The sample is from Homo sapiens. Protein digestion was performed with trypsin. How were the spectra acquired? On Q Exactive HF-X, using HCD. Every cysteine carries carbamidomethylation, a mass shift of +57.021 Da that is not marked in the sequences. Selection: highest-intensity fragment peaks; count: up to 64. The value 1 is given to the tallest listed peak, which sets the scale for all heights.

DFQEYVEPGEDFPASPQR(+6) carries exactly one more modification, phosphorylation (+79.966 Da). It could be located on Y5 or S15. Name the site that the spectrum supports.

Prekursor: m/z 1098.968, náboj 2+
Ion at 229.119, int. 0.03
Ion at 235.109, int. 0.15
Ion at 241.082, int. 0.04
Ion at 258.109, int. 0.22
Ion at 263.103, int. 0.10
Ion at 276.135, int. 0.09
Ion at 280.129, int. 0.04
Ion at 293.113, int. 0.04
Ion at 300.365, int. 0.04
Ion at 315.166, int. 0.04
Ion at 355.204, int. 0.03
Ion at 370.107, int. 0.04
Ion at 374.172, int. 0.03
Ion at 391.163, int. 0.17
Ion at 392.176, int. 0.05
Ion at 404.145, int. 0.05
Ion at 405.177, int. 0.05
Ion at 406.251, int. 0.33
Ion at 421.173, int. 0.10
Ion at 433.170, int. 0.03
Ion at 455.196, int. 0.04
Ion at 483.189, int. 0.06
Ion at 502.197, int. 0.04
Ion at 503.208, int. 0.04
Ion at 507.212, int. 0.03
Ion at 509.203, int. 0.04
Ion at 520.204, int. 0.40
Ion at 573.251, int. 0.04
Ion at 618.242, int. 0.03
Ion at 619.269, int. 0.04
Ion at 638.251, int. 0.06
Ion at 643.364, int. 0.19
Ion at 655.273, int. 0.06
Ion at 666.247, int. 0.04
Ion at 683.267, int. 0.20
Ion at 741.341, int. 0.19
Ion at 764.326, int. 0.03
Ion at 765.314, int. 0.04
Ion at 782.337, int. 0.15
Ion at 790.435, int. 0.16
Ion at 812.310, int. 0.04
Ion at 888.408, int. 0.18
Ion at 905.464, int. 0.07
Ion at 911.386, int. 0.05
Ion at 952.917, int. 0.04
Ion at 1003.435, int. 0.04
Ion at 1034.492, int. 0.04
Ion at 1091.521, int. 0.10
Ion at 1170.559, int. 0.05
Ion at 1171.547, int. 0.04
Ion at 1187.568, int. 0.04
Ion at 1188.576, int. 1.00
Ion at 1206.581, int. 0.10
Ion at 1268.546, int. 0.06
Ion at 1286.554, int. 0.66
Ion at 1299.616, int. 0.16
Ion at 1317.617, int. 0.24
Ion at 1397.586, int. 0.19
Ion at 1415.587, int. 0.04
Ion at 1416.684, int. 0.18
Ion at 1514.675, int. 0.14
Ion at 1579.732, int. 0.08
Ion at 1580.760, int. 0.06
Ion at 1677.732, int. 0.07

S15 is the site: DFQEYVEPGEDFPAS(ph)PQR(+6). Checked against b5 at 683.267, y6 at 741.341 and y11 at 1286.554: S15 fits, no fit for Y5.

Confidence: 99%
Annotated peaks: internal VE at 229.119; a2 at 235.109; internal QE at 258.109; b2 at 263.103; internal FQ at 276.135; internal EY at 293.113; b3 at 391.163; internal FQE at 405.177; y3 at 406.251; internal QEY at 421.173; b4-H2O at 502.197; b4 at 520.204; y4 at 573.251; y6-H3PO4 at 643.364; a5 at 655.273; b5-NH3 at 666.247; b5 at 683.267; y6 at 741.341; b6-H2O at 764.326; b6-NH3 at 765.314; b6 at 782.337; y7-H3PO4 at 790.435; y7 at 888.408; y8-H3PO4 at 905.464; b7 at 911.386; y8 at 1003.435; y9-H3PO4 at 1034.492; y10-H3PO4 at 1091.521; y11-H3PO4 at 1188.576; y11-H2O at 1268.546; y11 at 1286.554; y12-H3PO4 at 1317.617; y12-H2O at 1397.586; y12 at 1415.587; y13-H3PO4 at 1416.684; y13 at 1514.675; y14 at 1677.732